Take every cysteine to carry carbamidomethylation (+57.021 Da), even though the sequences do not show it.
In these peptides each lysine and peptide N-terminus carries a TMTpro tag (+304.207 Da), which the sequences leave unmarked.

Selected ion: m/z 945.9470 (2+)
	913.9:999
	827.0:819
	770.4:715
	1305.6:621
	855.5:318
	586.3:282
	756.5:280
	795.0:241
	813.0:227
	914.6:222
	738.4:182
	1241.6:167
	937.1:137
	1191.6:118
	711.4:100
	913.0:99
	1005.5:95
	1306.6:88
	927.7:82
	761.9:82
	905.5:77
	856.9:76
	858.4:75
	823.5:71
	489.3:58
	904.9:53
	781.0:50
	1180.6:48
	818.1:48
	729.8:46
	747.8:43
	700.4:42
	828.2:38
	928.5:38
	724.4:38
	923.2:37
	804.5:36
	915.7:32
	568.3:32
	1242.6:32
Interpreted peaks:
489.3 → y(4)
586.3 → y(5)
700.4 → y(6)
1180.6 → y(9)
711.4 → b(3)
858.4 → b(4)
1005.5 → b(5)
1191.6 → b(6)
1305.6 → b(7)
770.4 → b(9)++
827.0 → b(10)++
855.5 → b(11)++
568.3 → y(5)-H2O
937.1 → precursor-H2O++
1306.6 → b(7) M+1
Putative peptide: NYEFM[Oxidation]WNPHLGY [confident, 99%]
PTMs: oxidation on M5
Molecular formula: C83[13C]7H120N18[15N]2O23S
Matched intensity: 52%
Bond coverage: 9 of 11
Protein match: Creatine kinase B-type (Ckb, P07335)
Protein positions: 268-279
Species: Rattus norvegicus
Precursor neutral mass: 1889.879 Da
Cleavage: one end was not made by the enzyme
Residues whose order the peaks leave open: N1-E3

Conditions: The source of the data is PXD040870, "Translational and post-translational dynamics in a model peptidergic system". Source species: Rattus norvegicus. Conditions of this sample: strain: Sprague Dawley; material: supraoptic nucleus (neuronal cell bodies); group: treatments mixed within TMT plex: control and 48 h water deprivation; fraction: 12. For digestion, trypsin was used. Fragmentation was carried out by CID, with Orbitrap Fusion Lumos as the instrument. Low-resolution MS/MS; allow 0.5 m/z on fragment masses.